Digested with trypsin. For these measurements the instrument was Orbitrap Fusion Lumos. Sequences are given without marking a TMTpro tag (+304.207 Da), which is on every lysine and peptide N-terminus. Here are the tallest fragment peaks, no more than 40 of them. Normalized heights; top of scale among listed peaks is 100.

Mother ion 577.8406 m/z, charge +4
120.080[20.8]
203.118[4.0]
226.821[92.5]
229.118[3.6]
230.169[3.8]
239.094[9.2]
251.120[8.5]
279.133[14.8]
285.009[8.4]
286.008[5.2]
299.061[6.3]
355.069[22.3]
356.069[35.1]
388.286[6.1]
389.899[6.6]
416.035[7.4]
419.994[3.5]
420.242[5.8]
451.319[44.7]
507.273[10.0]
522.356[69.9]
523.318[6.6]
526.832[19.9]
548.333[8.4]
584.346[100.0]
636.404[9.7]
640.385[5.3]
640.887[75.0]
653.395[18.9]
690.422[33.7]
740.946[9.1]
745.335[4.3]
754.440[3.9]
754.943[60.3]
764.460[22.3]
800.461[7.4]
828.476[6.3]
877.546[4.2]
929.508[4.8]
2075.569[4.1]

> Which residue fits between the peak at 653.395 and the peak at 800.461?
The observed gap, 147.066, agrees with the residue mass of phenylalanine (F), 147.068.

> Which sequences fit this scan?
DSLKDLVEFMAK (secure, 99%)

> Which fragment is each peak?
451.319: y1
522.356: y2
653.395: y3
800.461: y4
929.508: y5
420.242: b1
507.273: b2
526.832: b4^2
584.346: b5^2
640.887: b6^2
690.422: b7^2
754.943: b8^2
828.476: b9^2
229.118: internal-DL
548.333: internal-KD
120.080: F immonium

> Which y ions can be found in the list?
y1, y2, y3, y4 and y5.

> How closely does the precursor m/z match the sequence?
Since the calculated m/z is 577.8405, the error works out to +0.1 ppm.

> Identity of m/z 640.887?
The peak at m/z 640.887 is assigned to b6^2, which represents the first 6 residues (DSLKDL), charge 2+.

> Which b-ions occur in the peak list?
b1, b2, b4, b5, b6, b7, b8 and b9.